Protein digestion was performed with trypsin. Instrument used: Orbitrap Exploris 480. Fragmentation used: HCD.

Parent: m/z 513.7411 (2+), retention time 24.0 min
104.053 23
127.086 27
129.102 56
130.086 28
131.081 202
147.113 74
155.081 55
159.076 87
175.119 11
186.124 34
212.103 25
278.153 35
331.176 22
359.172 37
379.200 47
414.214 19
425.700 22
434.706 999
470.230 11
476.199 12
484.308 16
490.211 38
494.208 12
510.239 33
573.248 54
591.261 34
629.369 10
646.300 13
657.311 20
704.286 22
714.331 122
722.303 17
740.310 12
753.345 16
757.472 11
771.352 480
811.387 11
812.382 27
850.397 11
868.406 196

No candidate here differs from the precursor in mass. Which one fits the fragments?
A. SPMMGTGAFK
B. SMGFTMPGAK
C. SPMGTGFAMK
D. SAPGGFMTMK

Candidate D: SAPGGFMTMK. Matched b and y ions per candidate: 2 for A, 2 for B, 3 for C and 11 for D.

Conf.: near certain, 99%
Assignments: 147.113 y1; 278.153 y2; 379.200 y3; 510.239 y4; 657.311 y5; 714.331 y6; 771.352 y7; 868.406 y8; 434.706 y8²⁺; 470.230 y9²⁺; 159.076 b2; 129.102 y1-H2O; 130.086 y1-NH3; 753.345 y7-H2O; 850.397 y8-H2O; 425.700 y8-H2O²⁺; 131.081 a2; 127.086 internal-PG-CO; 155.081 internal-PG; 212.103 internal-PGG; 359.172 internal-PGGF; 490.211 internal-PGGFM; 591.261 internal-PGGFMT; 104.053 immonium M